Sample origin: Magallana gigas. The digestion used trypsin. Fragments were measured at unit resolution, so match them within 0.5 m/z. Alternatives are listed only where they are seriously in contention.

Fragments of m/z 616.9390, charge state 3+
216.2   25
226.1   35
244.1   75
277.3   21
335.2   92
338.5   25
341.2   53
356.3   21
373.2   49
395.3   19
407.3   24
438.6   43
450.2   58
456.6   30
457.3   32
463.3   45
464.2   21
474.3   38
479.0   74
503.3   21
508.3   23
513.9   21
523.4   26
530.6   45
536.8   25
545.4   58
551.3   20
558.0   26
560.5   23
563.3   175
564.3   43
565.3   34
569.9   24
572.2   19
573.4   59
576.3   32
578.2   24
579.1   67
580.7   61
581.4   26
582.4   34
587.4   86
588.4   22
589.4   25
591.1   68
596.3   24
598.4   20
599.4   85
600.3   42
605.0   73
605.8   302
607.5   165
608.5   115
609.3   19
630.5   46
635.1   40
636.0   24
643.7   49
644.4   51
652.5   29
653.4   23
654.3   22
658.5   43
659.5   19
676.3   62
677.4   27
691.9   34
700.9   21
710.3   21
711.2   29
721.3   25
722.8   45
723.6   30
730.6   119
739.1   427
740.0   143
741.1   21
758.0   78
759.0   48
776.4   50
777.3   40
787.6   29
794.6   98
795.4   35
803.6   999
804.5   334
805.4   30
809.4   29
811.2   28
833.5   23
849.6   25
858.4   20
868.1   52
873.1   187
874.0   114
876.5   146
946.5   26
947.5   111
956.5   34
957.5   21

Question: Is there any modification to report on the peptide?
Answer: Yes, it bears carbamidomethylation on C5 and carbamidomethylation on C14.

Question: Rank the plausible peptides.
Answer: NEEGC[Carbamidomethyl]VAHEFIIDC[Carbamidomethyl]R
ID confidence: almost certain
Close rivals: none

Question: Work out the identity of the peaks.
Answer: 335.2 is y2; 450.2 is y3; 563.3 is y4; 676.3 is y5; 739.1 is y12^2; 803.6 is y13^2; 244.1 is b2; 373.2 is b3; 587.4 is b10^2; 794.6 is y13-H2O^2; 564.3 is y4 isotope; 677.4 is y5 isotope

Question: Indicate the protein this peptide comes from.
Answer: glycine dehydrogenase (aminomethyl-transferring) (CGI_10021361, K1RG52), residues 873 to 887 (not unique: other genes encoding it, 1).